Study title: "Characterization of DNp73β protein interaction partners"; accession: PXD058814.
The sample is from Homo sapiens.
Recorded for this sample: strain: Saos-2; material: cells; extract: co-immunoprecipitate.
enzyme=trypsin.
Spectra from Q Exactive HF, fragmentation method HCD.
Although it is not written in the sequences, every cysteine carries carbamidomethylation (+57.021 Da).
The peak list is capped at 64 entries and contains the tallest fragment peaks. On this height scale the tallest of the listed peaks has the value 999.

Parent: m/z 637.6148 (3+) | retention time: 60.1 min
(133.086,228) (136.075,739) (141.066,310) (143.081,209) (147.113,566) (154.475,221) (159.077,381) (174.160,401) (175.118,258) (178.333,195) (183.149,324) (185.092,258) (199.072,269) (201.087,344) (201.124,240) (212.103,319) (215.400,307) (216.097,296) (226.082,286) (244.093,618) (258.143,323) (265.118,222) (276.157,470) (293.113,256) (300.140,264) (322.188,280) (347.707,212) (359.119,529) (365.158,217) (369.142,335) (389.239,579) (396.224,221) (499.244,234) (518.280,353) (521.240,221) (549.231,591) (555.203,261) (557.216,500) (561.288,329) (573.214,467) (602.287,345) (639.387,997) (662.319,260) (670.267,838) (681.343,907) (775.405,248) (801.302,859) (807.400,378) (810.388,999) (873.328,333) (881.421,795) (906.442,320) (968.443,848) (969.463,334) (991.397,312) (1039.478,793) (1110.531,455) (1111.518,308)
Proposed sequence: NEDVDPMAASAEYELEK
Posterior probability: 99%
Modified residues: none
Chemical formula: C80H123N19O33S
From protein: Neurabin-2 (PPP1R9B, Q96SB3)
Location: 471-487
Taxon: Homo sapiens
Neutral mass: 1909.823 Da
Residues whose order the peaks leave open: N1-E2, V4-D5
Assigned peaks: 147.113 (y_1), 276.157 (y_2), 389.239 (y_3), 518.280 (y_4), 681.343 (y_5), 810.388 (y_6), 881.421 (y_7), 968.443 (y_8), 1039.478 (y_9), 1110.531 (y_10), 244.093 (b_2), 359.119 (b_3), 573.214 (b_5), 670.267 (b_6), 801.302 (b_7), 258.143 (y_2-H2O), 226.082 (b_2-H2O), 555.203 (b_5-H2O), 216.097 (a_2), 141.066 (AS-H2O internal), 143.081 (AA internal), 159.077 (AS internal), 201.087 (AE internal), 265.118 (EY-CO internal), 293.113 (EY internal), 300.140 (PMA internal), 136.075 (Y immonium)